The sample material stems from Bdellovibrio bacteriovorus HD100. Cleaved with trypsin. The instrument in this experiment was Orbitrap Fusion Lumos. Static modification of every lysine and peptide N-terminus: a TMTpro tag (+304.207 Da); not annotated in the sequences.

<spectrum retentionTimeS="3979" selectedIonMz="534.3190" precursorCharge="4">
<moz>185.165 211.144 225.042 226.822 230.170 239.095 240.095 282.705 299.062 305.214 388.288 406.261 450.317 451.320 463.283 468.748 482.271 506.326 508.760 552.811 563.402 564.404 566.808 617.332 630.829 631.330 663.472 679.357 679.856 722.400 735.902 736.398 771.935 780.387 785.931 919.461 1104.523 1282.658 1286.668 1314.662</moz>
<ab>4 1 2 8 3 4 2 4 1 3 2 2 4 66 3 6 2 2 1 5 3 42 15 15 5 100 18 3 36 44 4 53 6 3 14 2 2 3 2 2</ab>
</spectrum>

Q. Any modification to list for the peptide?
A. Nope.

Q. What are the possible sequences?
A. TGAMDRPVEPIVIK - high

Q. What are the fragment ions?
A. 211.144 int(PI), 282.705 y2++, 305.214 intact tag, 406.261 b1, 451.320 y1, 463.283 b2, 468.748 b6++, 482.271 int(RPVE), 506.326 a3, 508.760 b7-NH3++, 564.404 y2, 566.808 b8++, 631.330 b9++, 663.472 y3, 679.856 b10++, 736.398 b11++, 780.387 b5, 785.931 b12++, 919.461 b6-NH3

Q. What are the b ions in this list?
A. b1, b2, b5, b6, b8, b9, b10, b11 and b12.

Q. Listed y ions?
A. y1, y2 and y3.